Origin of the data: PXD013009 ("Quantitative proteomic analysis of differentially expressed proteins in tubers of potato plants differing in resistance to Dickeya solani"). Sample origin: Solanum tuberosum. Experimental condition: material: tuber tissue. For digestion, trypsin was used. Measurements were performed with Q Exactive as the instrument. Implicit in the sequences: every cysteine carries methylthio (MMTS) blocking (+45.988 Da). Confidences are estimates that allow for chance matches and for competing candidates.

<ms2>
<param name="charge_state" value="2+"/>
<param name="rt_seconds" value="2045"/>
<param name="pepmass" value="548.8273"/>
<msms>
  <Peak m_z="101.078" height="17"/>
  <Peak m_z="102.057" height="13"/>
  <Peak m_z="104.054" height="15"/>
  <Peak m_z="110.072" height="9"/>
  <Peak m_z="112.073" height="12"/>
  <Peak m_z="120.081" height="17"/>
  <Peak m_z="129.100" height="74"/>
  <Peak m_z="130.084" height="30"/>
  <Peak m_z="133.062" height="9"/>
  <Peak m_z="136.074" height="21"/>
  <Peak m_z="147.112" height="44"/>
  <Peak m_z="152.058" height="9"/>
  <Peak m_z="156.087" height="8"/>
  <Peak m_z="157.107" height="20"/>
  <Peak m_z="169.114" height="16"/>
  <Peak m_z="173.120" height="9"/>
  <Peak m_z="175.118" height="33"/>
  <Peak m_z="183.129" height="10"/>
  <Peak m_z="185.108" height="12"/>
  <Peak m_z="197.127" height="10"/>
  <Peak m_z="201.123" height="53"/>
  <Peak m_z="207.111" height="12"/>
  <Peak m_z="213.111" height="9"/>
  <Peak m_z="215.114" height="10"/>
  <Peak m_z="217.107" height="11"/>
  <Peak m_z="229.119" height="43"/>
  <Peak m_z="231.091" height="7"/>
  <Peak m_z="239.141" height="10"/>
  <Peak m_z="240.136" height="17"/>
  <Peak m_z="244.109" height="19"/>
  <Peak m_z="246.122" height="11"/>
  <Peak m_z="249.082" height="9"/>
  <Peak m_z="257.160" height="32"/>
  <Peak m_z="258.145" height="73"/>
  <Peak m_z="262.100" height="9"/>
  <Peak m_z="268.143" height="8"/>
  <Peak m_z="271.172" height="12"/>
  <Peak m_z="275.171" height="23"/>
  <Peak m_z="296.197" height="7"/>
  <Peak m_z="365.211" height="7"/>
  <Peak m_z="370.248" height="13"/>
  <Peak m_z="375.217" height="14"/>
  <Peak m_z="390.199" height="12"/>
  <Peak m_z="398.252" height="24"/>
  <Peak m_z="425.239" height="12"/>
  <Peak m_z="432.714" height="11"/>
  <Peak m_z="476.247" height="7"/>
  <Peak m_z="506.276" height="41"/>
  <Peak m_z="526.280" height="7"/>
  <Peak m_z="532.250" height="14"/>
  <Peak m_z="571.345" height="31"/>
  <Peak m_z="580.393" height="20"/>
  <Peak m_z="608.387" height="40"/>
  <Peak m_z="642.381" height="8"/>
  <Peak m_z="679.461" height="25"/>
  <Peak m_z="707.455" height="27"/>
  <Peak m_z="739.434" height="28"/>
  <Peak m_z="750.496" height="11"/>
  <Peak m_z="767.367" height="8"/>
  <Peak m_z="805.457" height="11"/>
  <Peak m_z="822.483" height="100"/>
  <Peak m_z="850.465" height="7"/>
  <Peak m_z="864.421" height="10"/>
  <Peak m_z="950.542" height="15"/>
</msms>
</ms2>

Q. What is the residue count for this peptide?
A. The peptide is 9 residues long.

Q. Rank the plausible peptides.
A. RQLPIVDQK
Confidence: confident, 99%

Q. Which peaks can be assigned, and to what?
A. 130.084 (y1-NH3), 147.112 (y1), 257.160 (y2-H2O), 258.145 (y2-NH3), 268.143 (b2-NH3), 275.171 (y2), 390.199 (y3), 398.252 (b3), 425.239 (int(PIVD)), 580.393 (a5), 608.387 (b5), 679.461 (a6), 707.455 (b6), 805.457 (b7-NH3), 822.483 (b7), 950.542 (b8)

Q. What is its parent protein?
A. SLH domain-containing protein (KY290_017994, A0ABQ7VCX8), residues 557 to 565 (not unique: other genes encoding it, 1).